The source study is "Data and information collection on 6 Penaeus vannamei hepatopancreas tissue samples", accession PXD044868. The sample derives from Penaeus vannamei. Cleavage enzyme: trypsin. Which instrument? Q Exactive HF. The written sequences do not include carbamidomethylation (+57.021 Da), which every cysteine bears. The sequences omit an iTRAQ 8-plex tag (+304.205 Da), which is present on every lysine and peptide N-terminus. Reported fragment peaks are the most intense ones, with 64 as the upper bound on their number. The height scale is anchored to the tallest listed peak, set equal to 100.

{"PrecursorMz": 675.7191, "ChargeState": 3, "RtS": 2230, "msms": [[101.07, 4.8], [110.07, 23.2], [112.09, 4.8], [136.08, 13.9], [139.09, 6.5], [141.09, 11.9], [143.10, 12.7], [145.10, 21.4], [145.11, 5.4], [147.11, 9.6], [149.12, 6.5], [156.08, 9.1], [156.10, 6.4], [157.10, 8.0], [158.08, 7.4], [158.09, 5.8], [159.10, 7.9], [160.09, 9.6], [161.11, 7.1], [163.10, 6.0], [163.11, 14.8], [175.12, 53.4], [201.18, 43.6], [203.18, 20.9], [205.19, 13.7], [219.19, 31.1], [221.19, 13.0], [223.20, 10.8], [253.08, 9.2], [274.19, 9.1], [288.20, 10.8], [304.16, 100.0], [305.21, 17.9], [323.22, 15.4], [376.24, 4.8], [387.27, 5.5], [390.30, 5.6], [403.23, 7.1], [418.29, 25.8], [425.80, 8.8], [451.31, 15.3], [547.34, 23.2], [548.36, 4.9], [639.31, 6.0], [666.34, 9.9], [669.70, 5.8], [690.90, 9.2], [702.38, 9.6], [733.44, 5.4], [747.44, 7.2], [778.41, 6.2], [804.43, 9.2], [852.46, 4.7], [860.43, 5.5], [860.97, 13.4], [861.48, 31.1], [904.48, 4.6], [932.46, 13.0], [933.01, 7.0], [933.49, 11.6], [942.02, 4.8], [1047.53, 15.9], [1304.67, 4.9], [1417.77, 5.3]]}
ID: IKQDTEGLIDER
Confidence in the match: 99%
Elemental formula: C73[13C]14H149N23[15N]2O29; Monoisotopic mass: 2024.1363 Da; Mass error: -0.4 ppm; Bond coverage: 8 of 11; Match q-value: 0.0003; Protein: Laminin subunit gamma-1 (C7M84_012048, A0A3R7NXU5); Location: 968-979; Neutral mass: 2024.135 Da; Order not fixed by the main ion series: Q3-D4, T5-E6, I9-D10
Ions assigned: 101.07 [imm. Q] | 112.09 [imm. R-NH3] | 158.09 [y1-NH3] | 175.12 [y1] | 304.16 [y2] | 305.21 [whole tag] | 390.30 [a1] | 418.29 [b1] | 425.80 [b2^2] | 547.34 [b4^2] | 690.90 [b7^2] | 702.38 [y6] | 747.44 [b8^2] | 804.43 [y11^2] | 861.48 [b10^2] | 932.46 [y8]